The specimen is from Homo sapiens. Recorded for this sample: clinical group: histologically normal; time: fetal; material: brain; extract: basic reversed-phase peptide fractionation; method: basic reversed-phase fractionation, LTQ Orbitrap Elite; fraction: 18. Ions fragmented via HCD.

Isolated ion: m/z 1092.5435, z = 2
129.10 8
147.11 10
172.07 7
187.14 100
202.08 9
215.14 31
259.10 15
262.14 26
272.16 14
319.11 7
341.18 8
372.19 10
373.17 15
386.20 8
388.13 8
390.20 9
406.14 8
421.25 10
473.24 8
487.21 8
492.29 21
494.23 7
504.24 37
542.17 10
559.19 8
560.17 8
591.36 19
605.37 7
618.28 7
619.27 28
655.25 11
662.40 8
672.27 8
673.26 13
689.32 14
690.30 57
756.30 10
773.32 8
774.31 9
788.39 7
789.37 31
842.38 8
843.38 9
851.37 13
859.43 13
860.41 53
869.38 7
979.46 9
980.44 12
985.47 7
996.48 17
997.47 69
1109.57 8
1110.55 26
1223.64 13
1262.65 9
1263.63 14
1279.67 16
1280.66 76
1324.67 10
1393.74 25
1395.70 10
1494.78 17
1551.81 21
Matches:
1. TIGNSC(cam)GTIGLIHAVAN(deam)NQDK: very strong, 98%
PTMs: carbamidomethylation on C6 and deamidation on N17
Formula: C90H150N28O33S
Theoretical neutral mass: 2183.0641 Da
Mass error: +3.8 ppm
Matched intensity: 78%
Cleavages seen: 18 of 20
Measured neutral mass: 2183.072 Da
Explained peaks: 187.14 = a2; 1280.66 = y12; 997.47 = y9; 690.30 = y6; 860.41 = y8; 504.24 = y4; 215.14 = b2; 789.37 = y7; 619.27 = y5; 262.14 = y2; 1110.55 = y10; 1393.74 = y13; 1551.81 = y15; 1494.78 = b15; 373.17 = y3-NH3; 259.10 = int(GNS); 1263.63 = y12-NH3; 272.16 = b3; 1223.64 = y11; 673.26 = b7-NH3; 980.44 = y9-NH3; 147.11 = y1; 1324.67 = b13; 1395.70 = b14; 372.19 = y3-H2O; 421.25 = int(GLIH); 390.20 = y3; 979.46 = y9-H2O; 774.31 = b8-NH3; 202.08 = int(NS); 1262.65 = y12-H2O; 672.27 = b7-H2O; 773.32 = b8-H2O; 406.14 = int(SC(cam)GT); 473.24 = b5; 129.10 = y1-H2O; 386.20 = b4; 487.21 = y4-NH3; 319.11 = int(C(cam)GT); 985.47 = y19++; 172.07 = int(GN)